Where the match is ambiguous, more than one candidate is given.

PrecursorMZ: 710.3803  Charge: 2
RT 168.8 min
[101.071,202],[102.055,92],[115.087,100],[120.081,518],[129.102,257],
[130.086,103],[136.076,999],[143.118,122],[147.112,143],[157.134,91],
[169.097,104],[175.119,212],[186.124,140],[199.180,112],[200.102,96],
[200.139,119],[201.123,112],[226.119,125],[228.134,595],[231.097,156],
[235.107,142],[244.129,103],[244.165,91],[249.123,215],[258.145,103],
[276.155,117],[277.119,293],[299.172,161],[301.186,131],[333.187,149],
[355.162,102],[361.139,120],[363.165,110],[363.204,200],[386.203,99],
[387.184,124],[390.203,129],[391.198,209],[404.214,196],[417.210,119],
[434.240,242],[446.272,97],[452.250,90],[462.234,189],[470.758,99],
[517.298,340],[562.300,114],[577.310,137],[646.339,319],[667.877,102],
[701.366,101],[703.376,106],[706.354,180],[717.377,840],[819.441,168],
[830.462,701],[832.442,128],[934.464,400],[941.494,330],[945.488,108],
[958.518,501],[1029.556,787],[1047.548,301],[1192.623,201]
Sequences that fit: {"GGLYAQLAELQEK": "secure"}
Formula: C63H102N16O21
Precursor mass error: +3.9 ppm
Backbone bonds with an ion: 10 of 12
Observed mass: 1418.746 Da
Stretches of unproven order: G1-L3
Annotated peaks:
136.076 → imm(Y)
717.377 → y6
1029.556 → y9
830.462 → y7
228.134 → b3
958.518 → y8
517.298 → y4
941.494 → y8-NH3
646.339 → y5
129.102 → y1-H2O
434.240 → a5
391.198 → b4
101.071 → imm(Q)
1192.623 → y10
363.204 → a4
404.214 → y3
462.234 → b5
147.112 → y1
235.107 → int(YA)
387.184 → y3-NH3
200.139 → a3
276.155 → y2
363.165 → int(YAQ)
703.376 → b7
130.086 → y1-NH3
258.145 → y2-H2O
701.366 → precursor-H2O²⁺
386.203 → y3-H2O
470.758 → y8-H2O²⁺
200.102 → int(AQ)
102.055 → imm(E)

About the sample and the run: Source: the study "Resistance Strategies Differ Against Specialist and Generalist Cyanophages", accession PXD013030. Proteolytic enzyme: trypsin. Fragmentation by HCD; spectra measured on Q Exactive.